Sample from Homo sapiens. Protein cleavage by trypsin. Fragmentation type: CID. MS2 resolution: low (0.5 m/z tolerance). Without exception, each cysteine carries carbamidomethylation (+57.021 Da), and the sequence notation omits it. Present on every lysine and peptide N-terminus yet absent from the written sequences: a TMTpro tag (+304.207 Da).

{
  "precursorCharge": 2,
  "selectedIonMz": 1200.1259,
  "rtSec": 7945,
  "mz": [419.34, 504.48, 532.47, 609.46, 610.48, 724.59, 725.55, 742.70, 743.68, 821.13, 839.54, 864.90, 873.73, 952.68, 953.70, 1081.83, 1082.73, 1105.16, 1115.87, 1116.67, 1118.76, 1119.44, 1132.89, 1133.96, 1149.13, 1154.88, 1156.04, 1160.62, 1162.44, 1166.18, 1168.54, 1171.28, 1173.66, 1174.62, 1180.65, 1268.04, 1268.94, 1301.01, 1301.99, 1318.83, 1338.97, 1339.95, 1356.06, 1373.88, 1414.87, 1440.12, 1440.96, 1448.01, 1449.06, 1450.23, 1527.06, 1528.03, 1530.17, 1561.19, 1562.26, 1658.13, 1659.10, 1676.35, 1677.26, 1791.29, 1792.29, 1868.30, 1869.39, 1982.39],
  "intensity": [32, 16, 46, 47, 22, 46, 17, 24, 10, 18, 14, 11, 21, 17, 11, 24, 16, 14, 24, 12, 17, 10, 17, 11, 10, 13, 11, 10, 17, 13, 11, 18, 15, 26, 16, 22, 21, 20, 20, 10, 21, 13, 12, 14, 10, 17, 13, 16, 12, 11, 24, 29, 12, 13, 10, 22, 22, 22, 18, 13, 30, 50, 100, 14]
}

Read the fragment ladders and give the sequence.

Given a precursor m/z of 1200.1259 and a charge of 2+, the neutral mass equals 2398.237 Da.

For the y series, read from the C-terminus and start from water plus a proton (19.018):
y? 609.46: +590.44 = an unresolved gap
y? 724.59: +115.13 = D
y? 839.54: +114.95 = D
y? 952.68: +113.14 = L/I
y? 1081.83: +129.15 = E
y? 1180.65: +98.82 = V
y? 1268.04: +87.39 = S
y? 1338.97: +70.93 = A
y? 1440.12: +101.15 = T
y? 1527.06: +86.94 = S
y? 1868.30: +341.24 = an unresolved gap
Remaining mass between the last y ion and MH+: 530.94 = a gap (could be A + R, or L/I + N, or Q + V, after taking off the terminal +304.21, in either order)

b ladder as read from the N-terminus, with a proton (1.007) as the base:
b1 419.34: +418.33 = N with the terminal +304.21
b2 532.47: +113.13 = L/I
b4 742.70: +210.23 = a gap (could be L/I + P, in either order)
b5 873.73: +131.03 = M
b? 1132.89: +259.16 = a gap (could be C(+57.02) + V, or M + Q, in either order)
b? 1318.83: +185.94 = a gap (could be W, or A + D, or E + G, or S + V, in either order)
b? 1448.01: +129.18 = E
b? 1561.19: +113.18 = L/I
b? 1676.35: +115.16 = D
b? 1791.29: +114.94 = D
MH+ - H2O - last b ion: 589.94 = an unresolved gap

Together the steps give NL<gap 210.23>MSTASVELDD<gap 590.44>, with each open stretch written as its mass. Each L may be isoleucine.

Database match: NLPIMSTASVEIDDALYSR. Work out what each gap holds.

PI weighs 210.137, for the gap of 210.23.
ALYSR weighs 590.318, for the gap of 590.44.
Calculated mass 2398.237 Da; observed 2398.237 Da.

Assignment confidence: 0.99
Peak identities: 419.34 b1; 504.48 a2; 532.47 b2; 609.46 y5; 610.48 y5 13C; 724.59 y6; 725.55 y6 13C; 742.70 b4; 743.68 b4 13C; 839.54 y7; 873.73 b5; 952.68 y8; 953.70 y8 13C; 1081.83 y9; 1082.73 y9 13C; 1115.87 b8-NH3; 1116.67 b8-NH3 13C; 1132.89 b8; 1133.96 b8 13C; 1180.65 y10; 1268.04 y11; 1268.94 y11 13C; 1301.01 b10-H2O; 1301.99 b10-NH3; 1318.83 b10; 1338.97 y12; 1339.95 y12 13C; 1440.12 y13; 1440.96 y13 13C; 1448.01 b11; 1449.06 b11 13C; 1527.06 y14; 1561.19 b12; 1562.26 b12 13C; 1658.13 y15 or b13-H2O; 1676.35 b13; 1677.26 b13 13C; 1791.29 b14; 1868.30 y17